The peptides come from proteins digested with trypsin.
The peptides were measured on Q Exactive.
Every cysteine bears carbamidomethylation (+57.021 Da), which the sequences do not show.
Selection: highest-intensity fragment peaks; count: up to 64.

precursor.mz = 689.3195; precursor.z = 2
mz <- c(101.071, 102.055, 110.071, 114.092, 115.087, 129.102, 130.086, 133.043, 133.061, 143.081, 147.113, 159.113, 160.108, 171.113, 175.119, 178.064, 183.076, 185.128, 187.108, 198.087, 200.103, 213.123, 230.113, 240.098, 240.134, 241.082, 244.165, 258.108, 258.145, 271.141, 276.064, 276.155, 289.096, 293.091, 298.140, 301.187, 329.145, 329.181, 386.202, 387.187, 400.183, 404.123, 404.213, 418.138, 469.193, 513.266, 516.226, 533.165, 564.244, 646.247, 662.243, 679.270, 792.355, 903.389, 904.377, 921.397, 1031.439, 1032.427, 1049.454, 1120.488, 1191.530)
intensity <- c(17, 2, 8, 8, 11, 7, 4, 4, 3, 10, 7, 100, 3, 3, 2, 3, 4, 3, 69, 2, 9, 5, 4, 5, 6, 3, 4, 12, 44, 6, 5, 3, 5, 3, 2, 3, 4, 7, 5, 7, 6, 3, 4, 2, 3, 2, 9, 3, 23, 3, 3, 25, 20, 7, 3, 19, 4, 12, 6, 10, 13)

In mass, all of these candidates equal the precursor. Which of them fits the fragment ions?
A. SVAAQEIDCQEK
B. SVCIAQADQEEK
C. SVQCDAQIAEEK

Candidate A.

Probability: 99%
Peak identities: 101.071 -> Q immonium, 102.055 -> E immonium, 115.087 -> AA-CO internal, 129.102 -> y1-H2O, 130.086 -> y1-NH3, 133.043 -> C(cam) immonium, 143.081 -> AA internal, 147.113 -> y1, 159.113 -> a2, 171.113 -> VA internal, 187.108 -> b2, 200.103 -> AQ internal, 230.113 -> QE-CO internal, 240.098 -> QE-H2O internal, 240.134 -> b3-H2O, 258.108 -> QE internal, 258.145 -> b3, 271.141 -> AAQ internal, 276.064 -> DC internal, 276.155 -> y2, 289.096 -> CQ internal, 301.187 -> a4, 329.145 -> AQE internal, 329.181 -> b4, 386.202 -> y3-H2O, 387.187 -> y3-NH3, 400.183 -> AAQE internal, 404.123 -> DCQ internal, 404.213 -> y3, 418.138 -> CQE internal, 516.226 -> y8-H2O^2, 533.165 -> DCQE internal, 564.244 -> y4, 662.243 -> y5-NH3, 679.270 -> y5, 792.355 -> y6, 903.389 -> y7-H2O, 904.377 -> y7-NH3, 921.397 -> y7, 1031.439 -> y8-H2O, 1032.427 -> y8-NH3, 1049.454 -> y8, 1120.488 -> y9, 1191.530 -> y10